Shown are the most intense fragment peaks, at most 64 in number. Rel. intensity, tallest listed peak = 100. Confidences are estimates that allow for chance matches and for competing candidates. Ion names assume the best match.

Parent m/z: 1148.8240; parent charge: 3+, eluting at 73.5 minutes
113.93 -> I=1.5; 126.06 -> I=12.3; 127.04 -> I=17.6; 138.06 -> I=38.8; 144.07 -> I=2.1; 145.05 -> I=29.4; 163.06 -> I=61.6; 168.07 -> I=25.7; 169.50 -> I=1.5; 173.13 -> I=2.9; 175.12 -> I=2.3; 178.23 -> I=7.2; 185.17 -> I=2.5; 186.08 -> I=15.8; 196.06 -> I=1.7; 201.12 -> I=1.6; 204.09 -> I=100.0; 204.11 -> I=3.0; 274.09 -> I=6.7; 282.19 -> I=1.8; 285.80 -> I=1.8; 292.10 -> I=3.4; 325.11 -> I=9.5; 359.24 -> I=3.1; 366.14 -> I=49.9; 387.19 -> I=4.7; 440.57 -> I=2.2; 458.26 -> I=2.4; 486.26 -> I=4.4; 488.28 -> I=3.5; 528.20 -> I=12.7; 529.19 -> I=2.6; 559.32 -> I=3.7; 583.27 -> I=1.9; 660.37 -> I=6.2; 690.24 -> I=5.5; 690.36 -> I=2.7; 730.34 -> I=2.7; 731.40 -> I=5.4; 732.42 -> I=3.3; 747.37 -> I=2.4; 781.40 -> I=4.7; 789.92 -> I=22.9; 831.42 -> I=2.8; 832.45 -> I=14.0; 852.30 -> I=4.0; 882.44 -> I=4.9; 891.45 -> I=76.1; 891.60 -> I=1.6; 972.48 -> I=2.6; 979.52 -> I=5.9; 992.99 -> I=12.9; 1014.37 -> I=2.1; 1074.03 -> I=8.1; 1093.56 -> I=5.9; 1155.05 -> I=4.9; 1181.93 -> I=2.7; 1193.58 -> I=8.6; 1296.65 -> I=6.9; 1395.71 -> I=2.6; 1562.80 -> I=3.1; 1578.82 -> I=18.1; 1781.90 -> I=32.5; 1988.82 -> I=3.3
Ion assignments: 175.12 [y1 +R], 359.24 [y3 +AL], 488.28 [y4 +E], 559.32 [y5 +A], 660.37 [y6 +T], 731.40 [y7 +A], 832.45 [y8 +T], 979.52 [y9 +F], 1093.56 [y10 +N], 201.12 [b2 +SL], 387.19 [b4 +GE], 486.26 [b5 +V], 747.37 [b7 +NF], 583.27 [b6-NH3], 730.34 [b7-NH3], 173.13 [a2], 458.26 [a5], 138.06 [HexNAc fragment oxonium], 144.07 [HexNAc fragment oxonium], 168.07 [HexNAc-2H2O oxonium], 186.08 [HexNAc-H2O oxonium], 204.09 [HexNAc oxonium], 366.14 [HexHexNAc oxonium], 528.20 [Hex2HexNAc oxonium], 789.92 [Y0 2+], 891.45 [Y1 2+], 992.99 [Y2 2+], 1074.03 [Y3 2+], 1155.05 [Y4 2+], 1578.82 [Y0], 1781.90 [Y1]
Sequence: SLGEVNFTATAEALR plus an N-glycan near 1865 Da; its composition is open, taking the precursor as the M+1 isotope peak (very likely)
Neutral mass: 3443.450 Da

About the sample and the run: Cleavage enzyme: trypsin. Spectra were recorded on Orbitrap Fusion Lumos using HCD fragmentation.